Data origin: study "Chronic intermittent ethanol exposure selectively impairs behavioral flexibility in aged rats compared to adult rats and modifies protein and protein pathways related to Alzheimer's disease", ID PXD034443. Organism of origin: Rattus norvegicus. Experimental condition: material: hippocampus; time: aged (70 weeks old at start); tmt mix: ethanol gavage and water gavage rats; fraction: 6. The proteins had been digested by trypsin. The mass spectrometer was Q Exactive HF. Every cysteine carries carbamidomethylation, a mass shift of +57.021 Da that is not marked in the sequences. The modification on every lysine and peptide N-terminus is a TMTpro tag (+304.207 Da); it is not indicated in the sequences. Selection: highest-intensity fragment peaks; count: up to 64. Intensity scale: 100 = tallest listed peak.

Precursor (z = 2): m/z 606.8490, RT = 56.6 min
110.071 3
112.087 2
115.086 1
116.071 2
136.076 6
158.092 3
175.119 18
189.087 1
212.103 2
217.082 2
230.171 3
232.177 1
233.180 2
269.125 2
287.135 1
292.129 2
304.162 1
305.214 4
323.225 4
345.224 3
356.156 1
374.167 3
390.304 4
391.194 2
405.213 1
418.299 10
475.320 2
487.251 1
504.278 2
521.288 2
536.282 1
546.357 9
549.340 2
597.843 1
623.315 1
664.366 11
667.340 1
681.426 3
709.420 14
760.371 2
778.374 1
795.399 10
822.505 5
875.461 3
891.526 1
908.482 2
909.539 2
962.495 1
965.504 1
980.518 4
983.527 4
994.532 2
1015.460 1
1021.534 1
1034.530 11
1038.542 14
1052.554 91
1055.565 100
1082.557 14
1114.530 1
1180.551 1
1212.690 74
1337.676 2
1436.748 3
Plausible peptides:
1. IGAYLSER: confident
Molecular formula: C48[13C]7H90N12[15N]2O16
Theoretical neutral mass: 1211.6835 Da
Precursor mass error: -0.0 ppm
Matched intensity: 38%
Bond coverage: 7 of 7
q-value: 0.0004
Protein match: EFR3 homolog B (Efr3b, A0A8I5ZM57)
Residues: 53-60
Taxon: Rattus norvegicus
Observed mass: 1211.683 Da
Assigned peaks:
- precursor, 1212.69
- y1, 175.12
- b4, 709.42
- b1, 418.30
- y7, 795.40
- b3, 546.36
- imm. Y, 136.08
- b5, 822.51
- a1, 390.30
- cleaved tag, 305.21
- y1-NH3, 158.09
- y3-NH3, 374.17
- a4, 681.43
- b6, 909.54
- internal GAY, 292.13
- y3, 391.19
- b2, 475.32
- imm. R-NH3, 112.09
- y4, 504.28
- precursor-H2O++, 597.84
- y5, 667.34
- y2-NH3, 287.14
- y7-NH3, 778.37
- b6-H2O, 891.53
- y4-NH3, 487.25
- y2, 304.16
- internal GAYL, 405.21